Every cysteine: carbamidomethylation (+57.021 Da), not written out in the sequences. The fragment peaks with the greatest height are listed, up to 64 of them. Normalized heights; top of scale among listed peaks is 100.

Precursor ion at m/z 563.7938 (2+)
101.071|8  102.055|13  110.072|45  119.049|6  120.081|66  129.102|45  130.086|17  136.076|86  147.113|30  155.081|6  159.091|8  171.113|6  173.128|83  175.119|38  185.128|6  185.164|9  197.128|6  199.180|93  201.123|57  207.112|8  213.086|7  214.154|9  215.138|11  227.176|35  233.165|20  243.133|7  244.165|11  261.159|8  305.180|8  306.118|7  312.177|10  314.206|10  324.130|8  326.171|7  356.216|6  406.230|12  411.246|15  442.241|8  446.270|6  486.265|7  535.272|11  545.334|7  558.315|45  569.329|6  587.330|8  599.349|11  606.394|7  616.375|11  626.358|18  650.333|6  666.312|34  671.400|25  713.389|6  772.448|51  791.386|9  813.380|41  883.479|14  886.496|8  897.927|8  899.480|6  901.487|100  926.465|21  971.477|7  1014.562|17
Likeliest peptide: SLLFMETSAK
Probability correct: 0.99
Also possible: none found
Elemental formula: C50H83N11O16S
Intensity explained: 34%
Bonds covered: 7 of 9
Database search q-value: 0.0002
Residues whose order the peaks leave open: S1-L2, S8-A9
Fragment ions:
- y1, 147.11
- y3, 305.18
- y4, 406.23
- y5, 535.27
- y6, 666.31
- y7, 813.38
- y8, 926.47
- b2, 201.12
- b3, 314.21
- y1-H2O, 129.10
- y1-NH3, 130.09
- a2, 173.13
- E immonium, 102.06
- F immonium, 120.08
Further peaks fit a co-eluting peptide: RIESLNEEIAFLKK/3 at m/z 563.99, with b4 486.27, b5 599.35, y5 606.39, b6 713.39, b8 971.48

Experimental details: Species: Mus musculus. Peptides were generated by digestion with trypsin.